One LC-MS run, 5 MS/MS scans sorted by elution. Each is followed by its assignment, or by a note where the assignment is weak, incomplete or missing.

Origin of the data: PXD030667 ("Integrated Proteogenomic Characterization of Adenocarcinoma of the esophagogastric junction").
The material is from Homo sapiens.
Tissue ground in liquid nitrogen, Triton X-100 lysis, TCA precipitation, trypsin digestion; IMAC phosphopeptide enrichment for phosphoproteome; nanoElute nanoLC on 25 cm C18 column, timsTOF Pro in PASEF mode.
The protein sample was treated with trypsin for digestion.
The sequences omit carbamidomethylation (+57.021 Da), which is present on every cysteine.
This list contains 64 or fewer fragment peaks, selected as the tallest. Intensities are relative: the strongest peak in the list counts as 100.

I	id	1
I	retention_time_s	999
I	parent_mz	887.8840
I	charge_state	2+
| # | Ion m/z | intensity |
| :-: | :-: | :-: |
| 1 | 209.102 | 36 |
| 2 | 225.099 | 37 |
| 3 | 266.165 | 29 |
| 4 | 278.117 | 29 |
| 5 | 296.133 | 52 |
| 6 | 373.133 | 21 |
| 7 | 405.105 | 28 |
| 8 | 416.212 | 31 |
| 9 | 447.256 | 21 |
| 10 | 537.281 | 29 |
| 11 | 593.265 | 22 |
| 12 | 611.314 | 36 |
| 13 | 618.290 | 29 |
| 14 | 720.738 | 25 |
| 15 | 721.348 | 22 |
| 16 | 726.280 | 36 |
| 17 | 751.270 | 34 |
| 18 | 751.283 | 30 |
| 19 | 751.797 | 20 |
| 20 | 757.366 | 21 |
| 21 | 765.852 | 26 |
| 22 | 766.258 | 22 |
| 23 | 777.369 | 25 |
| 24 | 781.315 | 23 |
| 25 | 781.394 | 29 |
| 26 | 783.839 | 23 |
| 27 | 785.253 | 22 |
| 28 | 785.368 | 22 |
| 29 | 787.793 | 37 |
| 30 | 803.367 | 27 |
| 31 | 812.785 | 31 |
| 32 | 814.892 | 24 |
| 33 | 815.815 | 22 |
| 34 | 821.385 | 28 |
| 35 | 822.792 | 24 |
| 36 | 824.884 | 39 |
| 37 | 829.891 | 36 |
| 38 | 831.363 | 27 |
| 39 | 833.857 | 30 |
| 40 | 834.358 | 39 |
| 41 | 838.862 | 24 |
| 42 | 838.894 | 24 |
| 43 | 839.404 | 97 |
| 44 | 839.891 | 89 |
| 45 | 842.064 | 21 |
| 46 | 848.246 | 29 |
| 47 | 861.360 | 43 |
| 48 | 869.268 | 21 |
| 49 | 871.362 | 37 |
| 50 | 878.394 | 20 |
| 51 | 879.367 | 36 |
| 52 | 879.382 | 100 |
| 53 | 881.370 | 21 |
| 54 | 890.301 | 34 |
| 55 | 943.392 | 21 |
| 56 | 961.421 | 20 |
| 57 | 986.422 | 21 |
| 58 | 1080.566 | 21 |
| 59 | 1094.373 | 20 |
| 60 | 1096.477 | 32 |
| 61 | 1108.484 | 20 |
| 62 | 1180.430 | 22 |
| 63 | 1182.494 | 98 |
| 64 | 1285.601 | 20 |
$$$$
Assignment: AHSPAEGASVESSS[+79.9663]PGPK
Confidence in the match: 25%
Competing matches: AHSPAEGASVES[+79.9663]SSPGPK (20%); AHSPAEGASVESS[+79.9663]SPGPK (20%); AHSPAEGAS[+79.9663]VESSSPGPK (20%)
Measured neutral mass: 1773.753 Da
Marked peaks for the first candidate: 1182.494 -> y(12); 783.839 -> y(16)²⁺; 209.102 -> b(2); 296.133 -> b(3); 593.265 -> b(6); 803.367 -> y(17)-H3PO4²⁺; 838.894 -> precursor-H3PO4²⁺; 879.367 -> precursor-NH3²⁺

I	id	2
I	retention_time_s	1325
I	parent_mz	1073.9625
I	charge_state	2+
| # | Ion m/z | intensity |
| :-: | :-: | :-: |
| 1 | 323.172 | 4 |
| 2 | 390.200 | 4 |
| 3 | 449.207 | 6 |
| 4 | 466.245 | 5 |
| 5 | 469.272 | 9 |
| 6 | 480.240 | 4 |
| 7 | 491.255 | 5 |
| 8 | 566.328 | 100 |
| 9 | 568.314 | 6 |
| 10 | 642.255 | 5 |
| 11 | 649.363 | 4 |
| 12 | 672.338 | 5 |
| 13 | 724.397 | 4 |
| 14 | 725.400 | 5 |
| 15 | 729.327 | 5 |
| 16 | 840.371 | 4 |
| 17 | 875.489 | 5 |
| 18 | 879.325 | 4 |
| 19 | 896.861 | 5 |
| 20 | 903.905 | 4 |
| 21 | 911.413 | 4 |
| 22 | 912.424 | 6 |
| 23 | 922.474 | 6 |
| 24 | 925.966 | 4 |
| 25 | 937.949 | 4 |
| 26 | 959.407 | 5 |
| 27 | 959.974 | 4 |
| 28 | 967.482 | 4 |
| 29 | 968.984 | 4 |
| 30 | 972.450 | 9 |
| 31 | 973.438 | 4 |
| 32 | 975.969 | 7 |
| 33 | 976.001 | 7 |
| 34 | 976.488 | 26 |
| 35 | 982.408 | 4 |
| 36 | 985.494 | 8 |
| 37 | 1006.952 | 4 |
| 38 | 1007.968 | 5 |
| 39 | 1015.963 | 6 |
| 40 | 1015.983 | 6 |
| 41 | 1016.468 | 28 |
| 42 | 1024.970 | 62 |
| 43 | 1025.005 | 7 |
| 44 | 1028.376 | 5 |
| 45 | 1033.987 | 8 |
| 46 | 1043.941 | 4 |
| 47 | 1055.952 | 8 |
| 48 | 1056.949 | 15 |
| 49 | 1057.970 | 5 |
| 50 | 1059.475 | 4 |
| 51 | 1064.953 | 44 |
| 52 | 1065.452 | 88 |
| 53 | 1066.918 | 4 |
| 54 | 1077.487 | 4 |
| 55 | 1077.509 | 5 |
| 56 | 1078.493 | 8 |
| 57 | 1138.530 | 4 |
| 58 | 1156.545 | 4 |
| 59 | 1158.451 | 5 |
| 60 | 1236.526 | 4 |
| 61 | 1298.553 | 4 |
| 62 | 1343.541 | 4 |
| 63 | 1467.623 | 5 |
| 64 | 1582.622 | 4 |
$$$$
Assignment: ETPRPEGGSPS[+79.9663]PAGT[+79.9663]PPQPK
Confidence in the match: 55%
Competing matches: ETPRPEGGS[+79.9663]PSPAGT[+79.9663]PPQPK (30%); something else (15%)
Measured neutral mass: 2145.910 Da
Marked peaks for the first candidate: 469.272 -> y(4); 566.328 -> y(5); 972.450 -> y(9); 1236.526 -> y(11); 911.413 -> b(9); 1343.541 -> b(13); 649.363 -> y(6)-H3PO4; 729.327 -> y(6)-H2O; 1138.530 -> y(11)-H3PO4; 466.245 -> b(4)-H2O; 1077.487 -> b(11)-H3PO4; 1158.451 -> b(11)-NH3; 1024.970 -> precursor-H3PO4²⁺; 1064.953 -> precursor-H2O²⁺; 1065.452 -> precursor-NH3²⁺

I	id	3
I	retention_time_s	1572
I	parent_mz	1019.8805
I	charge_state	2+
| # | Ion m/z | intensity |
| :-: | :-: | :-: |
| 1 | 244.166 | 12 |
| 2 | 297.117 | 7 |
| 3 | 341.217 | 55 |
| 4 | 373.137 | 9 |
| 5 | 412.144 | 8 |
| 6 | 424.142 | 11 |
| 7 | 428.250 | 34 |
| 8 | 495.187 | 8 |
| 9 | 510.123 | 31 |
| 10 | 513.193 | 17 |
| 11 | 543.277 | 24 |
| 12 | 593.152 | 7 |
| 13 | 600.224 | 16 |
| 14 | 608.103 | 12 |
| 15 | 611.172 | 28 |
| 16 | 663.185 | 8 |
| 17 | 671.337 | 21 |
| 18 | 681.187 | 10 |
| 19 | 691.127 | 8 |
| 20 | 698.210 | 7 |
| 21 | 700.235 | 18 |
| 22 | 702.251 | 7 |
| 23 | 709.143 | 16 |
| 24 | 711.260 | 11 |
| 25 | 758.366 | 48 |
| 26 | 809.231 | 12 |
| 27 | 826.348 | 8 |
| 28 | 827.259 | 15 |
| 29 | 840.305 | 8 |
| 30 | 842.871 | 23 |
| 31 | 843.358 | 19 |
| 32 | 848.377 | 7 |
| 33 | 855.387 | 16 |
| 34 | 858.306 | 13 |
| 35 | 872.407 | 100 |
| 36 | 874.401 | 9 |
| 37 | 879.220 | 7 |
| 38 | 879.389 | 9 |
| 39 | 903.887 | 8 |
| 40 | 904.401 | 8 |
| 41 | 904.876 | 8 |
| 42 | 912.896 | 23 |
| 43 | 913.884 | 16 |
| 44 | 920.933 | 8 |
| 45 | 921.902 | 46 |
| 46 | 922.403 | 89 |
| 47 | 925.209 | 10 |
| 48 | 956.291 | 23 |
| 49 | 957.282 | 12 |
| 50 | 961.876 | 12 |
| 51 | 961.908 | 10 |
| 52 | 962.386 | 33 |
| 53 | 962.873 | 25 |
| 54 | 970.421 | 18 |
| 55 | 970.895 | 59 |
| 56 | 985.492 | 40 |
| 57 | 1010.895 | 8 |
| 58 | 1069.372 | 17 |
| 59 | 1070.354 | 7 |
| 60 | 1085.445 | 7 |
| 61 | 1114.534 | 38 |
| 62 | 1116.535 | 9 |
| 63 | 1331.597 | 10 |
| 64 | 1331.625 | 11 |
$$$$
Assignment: S[+79.9663]ASS[+79.9663]DTSEELNSQDSPPK
Confidence in the match: 40%
Competing matches: S[+79.9663]AS[+79.9663]SDTSEELNSQDSPPK (30%); SAS[+79.9663]S[+79.9663]DTSEELNSQDSPPK (25%)
Measured neutral mass: 2037.746 Da
Marked peaks for the first candidate: 244.166 -> y(2); 341.217 -> y(3); 428.250 -> y(4); 543.277 -> y(5); 671.337 -> y(6); 758.366 -> y(7); 872.407 -> y(8); 985.492 -> y(9); 1114.534 -> y(10); 608.103 -> b(5); 709.143 -> b(6); 925.209 -> b(8); 855.387 -> y(8)-NH3; 510.123 -> b(5)-H3PO4; 611.172 -> b(6)-H3PO4; 691.127 -> b(6)-H2O; 956.291 -> b(9)-H3PO4; 1069.372 -> b(10)-H3PO4; 970.895 -> precursor-H3PO4²⁺

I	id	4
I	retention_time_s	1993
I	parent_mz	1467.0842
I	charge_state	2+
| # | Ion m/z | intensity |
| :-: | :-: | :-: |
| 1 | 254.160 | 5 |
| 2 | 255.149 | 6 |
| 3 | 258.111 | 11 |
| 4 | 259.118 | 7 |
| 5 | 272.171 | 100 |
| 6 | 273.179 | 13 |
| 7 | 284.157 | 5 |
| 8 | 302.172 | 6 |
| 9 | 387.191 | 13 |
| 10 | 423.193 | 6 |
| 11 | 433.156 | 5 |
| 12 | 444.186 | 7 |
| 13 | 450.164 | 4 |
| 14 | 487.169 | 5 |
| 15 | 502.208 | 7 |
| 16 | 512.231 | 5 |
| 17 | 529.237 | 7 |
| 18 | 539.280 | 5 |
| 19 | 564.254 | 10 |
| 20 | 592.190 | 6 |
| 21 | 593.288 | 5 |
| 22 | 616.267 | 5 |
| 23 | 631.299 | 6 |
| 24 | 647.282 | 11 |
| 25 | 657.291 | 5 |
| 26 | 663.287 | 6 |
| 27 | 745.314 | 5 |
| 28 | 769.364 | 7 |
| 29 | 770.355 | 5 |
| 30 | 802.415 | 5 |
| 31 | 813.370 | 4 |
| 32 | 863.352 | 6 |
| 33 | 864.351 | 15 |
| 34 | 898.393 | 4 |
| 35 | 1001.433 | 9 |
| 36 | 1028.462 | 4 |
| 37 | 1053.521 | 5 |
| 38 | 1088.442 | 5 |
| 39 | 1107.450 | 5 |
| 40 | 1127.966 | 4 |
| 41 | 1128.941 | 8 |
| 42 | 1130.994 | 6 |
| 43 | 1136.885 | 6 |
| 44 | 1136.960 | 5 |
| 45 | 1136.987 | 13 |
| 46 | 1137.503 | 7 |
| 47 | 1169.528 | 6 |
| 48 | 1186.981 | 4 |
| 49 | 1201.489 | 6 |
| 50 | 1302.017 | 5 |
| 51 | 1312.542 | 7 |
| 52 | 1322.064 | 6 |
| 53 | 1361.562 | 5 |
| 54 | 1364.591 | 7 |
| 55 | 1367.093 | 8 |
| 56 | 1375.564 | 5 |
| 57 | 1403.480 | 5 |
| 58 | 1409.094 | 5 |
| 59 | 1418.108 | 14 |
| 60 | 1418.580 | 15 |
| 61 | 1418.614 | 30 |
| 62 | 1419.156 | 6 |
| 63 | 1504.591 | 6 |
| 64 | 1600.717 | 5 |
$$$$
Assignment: LTSCTPGLEDEKEAS[+79.9663]ENETDMEDPR
Confidence in the match: 85%
Competing matches: something else (15%)
Molecular formula: C113H182N31O54PS2
Measured neutral mass: 2932.154 Da
Marked peaks: 272.171 -> y(2); 387.191 -> y(3); 647.282 -> y(5); 863.352 -> y(7); 302.172 -> b(3); 254.160 -> y(2)-H2O; 255.149 -> y(2)-NH3; 1088.442 -> y(9)-H2O; 1375.564 -> y(12)-H3PO4; 1504.591 -> y(13)-H3PO4; 1128.941 -> y(19)-NH3²⁺; 1136.987 -> y(20)-H3PO4²⁺; 1361.562 -> y(24)-H3PO4²⁺; 284.157 -> b(3)-H2O; 444.186 -> b(4)-H2O; 1600.717 -> b(15)-H3PO4; 1418.108 -> precursor-H3PO4²⁺; 450.164 -> internal TSCT; 512.231 -> internal PGLED; 1418.614 -> precursor-H3PO4²⁺ M+1

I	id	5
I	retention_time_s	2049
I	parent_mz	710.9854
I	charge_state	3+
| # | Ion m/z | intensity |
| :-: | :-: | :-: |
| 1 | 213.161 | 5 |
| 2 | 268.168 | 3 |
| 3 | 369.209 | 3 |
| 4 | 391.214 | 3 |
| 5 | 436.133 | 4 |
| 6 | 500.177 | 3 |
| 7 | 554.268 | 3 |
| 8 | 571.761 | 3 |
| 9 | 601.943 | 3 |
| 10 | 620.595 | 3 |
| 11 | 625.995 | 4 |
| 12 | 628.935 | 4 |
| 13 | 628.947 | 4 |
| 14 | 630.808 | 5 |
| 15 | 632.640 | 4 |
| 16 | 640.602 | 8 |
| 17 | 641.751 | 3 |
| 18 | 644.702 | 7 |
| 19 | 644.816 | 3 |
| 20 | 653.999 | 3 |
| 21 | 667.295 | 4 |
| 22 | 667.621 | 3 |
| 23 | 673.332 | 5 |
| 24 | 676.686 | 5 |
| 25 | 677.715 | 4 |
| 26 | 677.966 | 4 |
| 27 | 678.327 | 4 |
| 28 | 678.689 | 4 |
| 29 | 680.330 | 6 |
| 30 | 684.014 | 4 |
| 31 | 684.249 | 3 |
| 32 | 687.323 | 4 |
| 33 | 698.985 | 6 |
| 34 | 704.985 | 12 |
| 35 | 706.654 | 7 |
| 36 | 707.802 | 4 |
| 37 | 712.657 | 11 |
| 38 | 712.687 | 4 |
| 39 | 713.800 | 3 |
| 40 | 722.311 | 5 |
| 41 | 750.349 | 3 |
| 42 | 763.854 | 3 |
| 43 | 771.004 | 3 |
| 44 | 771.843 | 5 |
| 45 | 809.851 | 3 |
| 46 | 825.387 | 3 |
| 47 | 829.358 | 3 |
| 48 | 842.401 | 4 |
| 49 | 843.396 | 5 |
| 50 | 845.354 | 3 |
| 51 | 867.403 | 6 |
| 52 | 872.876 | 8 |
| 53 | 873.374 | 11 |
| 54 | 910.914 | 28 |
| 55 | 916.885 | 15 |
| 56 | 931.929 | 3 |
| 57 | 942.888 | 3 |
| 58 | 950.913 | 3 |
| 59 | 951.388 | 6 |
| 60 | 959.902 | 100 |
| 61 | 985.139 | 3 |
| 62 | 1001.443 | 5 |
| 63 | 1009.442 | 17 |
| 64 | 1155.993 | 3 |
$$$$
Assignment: IVSSSDVGHDEYS[+79.9663]TQSLVK
Confidence in the match: 40%
Competing matches: IVSSSDVGHDEYSTQS[+79.9663]LVK (40%); IVSSSDVGHDEYST[+79.9663]QSLVK (15%)
Measured neutral mass: 2129.934 Da
Marked peaks for the first candidate: 842.401 -> y(7); 722.311 -> y(12)²⁺; 771.843 -> y(13)²⁺; 829.358 -> y(14)²⁺; 872.876 -> y(15)²⁺; 959.902 -> y(17)²⁺; 1009.442 -> y(18)²⁺; 213.161 -> b(2); 644.816 -> y(11)-H3PO4²⁺; 713.800 -> y(12)-NH3²⁺; 867.403 -> y(16)-H3PO4²⁺; 910.914 -> y(17)-H3PO4²⁺; 951.388 -> y(17)-NH3²⁺; 369.209 -> b(4)-H2O; 678.327 -> precursor-H3PO4³⁺; 704.985 -> precursor-H2O³⁺; 843.396 -> y(7) M+1; 873.374 -> y(15)²⁺ M+1